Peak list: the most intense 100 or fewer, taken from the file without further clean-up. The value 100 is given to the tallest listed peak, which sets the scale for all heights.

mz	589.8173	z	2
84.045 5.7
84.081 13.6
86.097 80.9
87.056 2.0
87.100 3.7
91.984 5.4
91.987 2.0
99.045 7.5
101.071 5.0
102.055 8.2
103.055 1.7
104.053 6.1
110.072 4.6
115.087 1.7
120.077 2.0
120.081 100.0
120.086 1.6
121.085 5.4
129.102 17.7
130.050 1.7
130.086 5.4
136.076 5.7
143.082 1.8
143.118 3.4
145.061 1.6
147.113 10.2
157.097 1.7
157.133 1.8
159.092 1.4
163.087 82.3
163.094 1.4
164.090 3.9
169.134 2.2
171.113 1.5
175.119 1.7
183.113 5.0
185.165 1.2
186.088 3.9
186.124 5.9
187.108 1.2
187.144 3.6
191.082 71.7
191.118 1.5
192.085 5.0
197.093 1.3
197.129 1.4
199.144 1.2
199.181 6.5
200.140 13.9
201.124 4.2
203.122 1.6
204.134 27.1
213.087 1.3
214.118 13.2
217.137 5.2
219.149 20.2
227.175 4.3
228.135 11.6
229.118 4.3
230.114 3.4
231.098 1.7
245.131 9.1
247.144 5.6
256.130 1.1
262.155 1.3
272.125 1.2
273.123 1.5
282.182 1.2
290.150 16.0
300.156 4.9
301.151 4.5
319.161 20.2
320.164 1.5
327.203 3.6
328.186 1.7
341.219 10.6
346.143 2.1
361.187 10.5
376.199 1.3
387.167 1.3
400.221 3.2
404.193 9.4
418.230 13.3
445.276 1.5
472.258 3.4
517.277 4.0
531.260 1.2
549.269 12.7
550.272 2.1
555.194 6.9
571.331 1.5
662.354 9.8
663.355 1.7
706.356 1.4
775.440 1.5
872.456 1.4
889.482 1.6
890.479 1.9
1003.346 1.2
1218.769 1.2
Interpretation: [+43.0058]-FVNILMVDGK, 90%
Calculated monoisotopic mass: 1177.6165 Da
Precursor mass error: +3.0 ppm
Explained intensity: 79%
Order not fixed by the main ion series: none
Annotated peaks: 84.081 [immonium K-NH3], 86.097 [immonium L/I], 87.056 [immonium N], 87.100 [immonium L/I iso1], 104.053 [immonium M], 120.081 [immonium F], 121.085 [immonium F iso1], 129.102 [y1-H2O+], 130.086 [y1-NH3+], 147.113 [y1+], 163.087 [a1+], 164.090 [a1+ iso1], 186.124 [y2-H2O+], 187.108 [y2-NH3+], 191.082 [b1+], 192.085 [b1+ iso1], 199.181 [int IL-CO], 200.140 [int NI-CO], 204.134 [y2+], 214.118 [int VN], 217.137 [int LM-CO], 227.175 [int IL], 228.135 [int NI], 245.131 [int LM], 262.155 [a2+], 272.125 [int VDG], 290.150 [b2+], 301.151 [y3-H2O+], 319.161 [y3+], 320.164 [y3+ iso1], 327.203 [int VNI], 341.219 [int NIL], 346.143 [int MVD], 376.199 [a3+], 387.167 [b3-NH3+], 400.221 [y4-H2O+], 404.193 [b3+], 418.230 [y4+], 472.258 [int NILM], 517.277 [b4+], 531.260 [y5-H2O+], 549.269 [y5+], 550.272 [y5+ iso1], 662.354 [y6+], 663.355 [y6+ iso1], 775.440 [y7+], 872.456 [y8-NH3+], 889.482 [y8+]

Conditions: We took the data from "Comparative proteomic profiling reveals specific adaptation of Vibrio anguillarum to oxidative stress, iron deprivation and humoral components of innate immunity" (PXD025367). Sample species: Vibrio anguillarum. Digestion: trypsin. Peptides were fragmented with HCD and the spectra were recorded on Q Exactive.